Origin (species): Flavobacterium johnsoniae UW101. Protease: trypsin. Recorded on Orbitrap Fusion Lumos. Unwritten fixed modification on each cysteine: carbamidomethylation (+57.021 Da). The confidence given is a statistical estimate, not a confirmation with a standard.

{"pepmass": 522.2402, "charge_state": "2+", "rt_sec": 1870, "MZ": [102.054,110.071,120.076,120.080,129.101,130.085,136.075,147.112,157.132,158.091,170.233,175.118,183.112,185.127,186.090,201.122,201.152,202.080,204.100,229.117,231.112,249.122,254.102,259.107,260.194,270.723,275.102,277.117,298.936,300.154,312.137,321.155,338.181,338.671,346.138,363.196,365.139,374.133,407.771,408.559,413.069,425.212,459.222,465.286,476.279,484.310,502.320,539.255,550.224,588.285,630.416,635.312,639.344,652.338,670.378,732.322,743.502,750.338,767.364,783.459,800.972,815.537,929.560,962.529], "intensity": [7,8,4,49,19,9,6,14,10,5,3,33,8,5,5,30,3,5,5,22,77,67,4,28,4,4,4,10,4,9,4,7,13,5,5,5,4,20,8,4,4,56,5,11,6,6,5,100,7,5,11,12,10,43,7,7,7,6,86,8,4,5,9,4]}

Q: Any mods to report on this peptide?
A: No, none.

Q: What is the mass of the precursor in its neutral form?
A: 1042.466 Da, the result of (m/z minus 1.00728) times 2.

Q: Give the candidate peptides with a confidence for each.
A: EFDLNSYR 99%

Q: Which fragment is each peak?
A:
- 539.255: y(4)
- 767.364: y(6)
- 249.122: a(2)
- 425.212: y(3)
- 120.080: imm F
- 652.338: y(5)
- 175.118: y(1)
- 259.107: b(2)-H2O
- 374.133: b(3)-H2O
- 338.181: y(2)
- 635.312: y(5)-NH3
- 277.117: b(2)
- 321.155: y(2)-NH3
- 102.054: a(1)
- 750.338: y(6)-NH3
- 136.075: imm Y
- 202.080: internal-NS
- 158.091: y(1)-NH3
Probably mixed in: LDAIKEILK [z=2] - y(1) 147.112, b(2) 229.117, y(2) 260.194, b(3) 300.154, y(4) 502.320, y(5) 630.416, b(6) 670.378, y(6) 743.502, b(7) 783.459, y(8) 929.560